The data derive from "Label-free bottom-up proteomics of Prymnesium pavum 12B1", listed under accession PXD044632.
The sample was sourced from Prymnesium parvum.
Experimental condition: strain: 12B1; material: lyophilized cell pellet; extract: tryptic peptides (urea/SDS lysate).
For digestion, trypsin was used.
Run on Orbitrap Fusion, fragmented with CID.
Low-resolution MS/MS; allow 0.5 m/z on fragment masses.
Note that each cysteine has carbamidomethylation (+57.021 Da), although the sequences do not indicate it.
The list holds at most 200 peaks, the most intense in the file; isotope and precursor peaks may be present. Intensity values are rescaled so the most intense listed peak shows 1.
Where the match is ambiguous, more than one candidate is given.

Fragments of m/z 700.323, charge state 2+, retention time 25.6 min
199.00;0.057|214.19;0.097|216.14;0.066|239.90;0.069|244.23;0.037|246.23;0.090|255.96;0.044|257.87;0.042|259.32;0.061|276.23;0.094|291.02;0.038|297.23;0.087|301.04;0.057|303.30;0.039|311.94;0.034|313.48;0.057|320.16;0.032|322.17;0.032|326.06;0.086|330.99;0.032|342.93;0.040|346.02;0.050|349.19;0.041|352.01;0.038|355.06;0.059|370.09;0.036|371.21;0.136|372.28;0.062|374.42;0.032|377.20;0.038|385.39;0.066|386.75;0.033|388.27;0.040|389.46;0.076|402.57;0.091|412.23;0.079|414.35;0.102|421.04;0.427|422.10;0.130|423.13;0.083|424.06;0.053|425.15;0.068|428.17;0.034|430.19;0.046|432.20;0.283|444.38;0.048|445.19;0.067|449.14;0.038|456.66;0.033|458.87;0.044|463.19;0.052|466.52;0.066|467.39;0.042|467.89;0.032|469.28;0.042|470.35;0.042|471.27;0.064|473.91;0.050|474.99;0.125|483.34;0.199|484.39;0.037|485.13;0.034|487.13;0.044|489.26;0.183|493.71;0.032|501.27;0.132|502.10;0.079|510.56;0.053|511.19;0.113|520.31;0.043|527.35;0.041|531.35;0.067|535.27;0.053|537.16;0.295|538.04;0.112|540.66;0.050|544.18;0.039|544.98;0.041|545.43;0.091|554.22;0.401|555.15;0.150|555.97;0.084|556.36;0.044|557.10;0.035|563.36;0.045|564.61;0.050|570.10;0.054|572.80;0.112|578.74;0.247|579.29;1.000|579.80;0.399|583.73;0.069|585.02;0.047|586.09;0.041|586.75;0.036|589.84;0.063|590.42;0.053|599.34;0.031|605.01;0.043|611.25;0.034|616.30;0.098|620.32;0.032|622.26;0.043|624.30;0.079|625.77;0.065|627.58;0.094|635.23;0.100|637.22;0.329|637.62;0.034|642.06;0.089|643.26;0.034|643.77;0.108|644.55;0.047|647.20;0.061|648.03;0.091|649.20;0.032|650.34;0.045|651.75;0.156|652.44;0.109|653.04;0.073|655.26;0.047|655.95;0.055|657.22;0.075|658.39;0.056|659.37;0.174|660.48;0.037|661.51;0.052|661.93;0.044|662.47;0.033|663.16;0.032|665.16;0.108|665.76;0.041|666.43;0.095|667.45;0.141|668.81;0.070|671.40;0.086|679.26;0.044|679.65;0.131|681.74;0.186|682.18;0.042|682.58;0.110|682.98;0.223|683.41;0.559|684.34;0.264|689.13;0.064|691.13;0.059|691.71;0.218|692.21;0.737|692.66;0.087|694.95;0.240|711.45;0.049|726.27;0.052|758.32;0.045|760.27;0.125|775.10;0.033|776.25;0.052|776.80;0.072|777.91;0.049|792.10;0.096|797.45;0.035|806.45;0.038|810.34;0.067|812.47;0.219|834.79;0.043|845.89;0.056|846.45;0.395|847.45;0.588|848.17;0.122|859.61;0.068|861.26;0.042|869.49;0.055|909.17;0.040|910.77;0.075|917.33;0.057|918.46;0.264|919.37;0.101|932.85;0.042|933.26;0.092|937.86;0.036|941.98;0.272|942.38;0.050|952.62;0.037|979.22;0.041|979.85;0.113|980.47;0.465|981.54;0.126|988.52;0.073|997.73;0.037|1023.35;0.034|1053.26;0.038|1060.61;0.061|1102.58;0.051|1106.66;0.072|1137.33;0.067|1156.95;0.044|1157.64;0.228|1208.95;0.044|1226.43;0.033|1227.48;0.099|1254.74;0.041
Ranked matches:
1. NEPAAAPSESAEAR	fairly confident, 90%
Molecular formula: C56H90N18O24
Monoisotopic mass: 1398.6375 Da
Backbone bonds with an ion: 4 of 13
Protein match: Cilia- and flagella-associated protein 36 (AB1Y20_014720, A0AB34IDY0)
Neutral mass: 1398.631 Da
Matched peaks: 246.23 y2, 846.45 y8, 988.52 y10, 412.23 b4, 483.34 b5, 554.22 b6, 537.16 b6-NH3, 216.14 a2, 692.21 prec-NH3++, 484.39 b5 isotope, 538.04 b6-NH3 isotope, 555.15 b6 isotope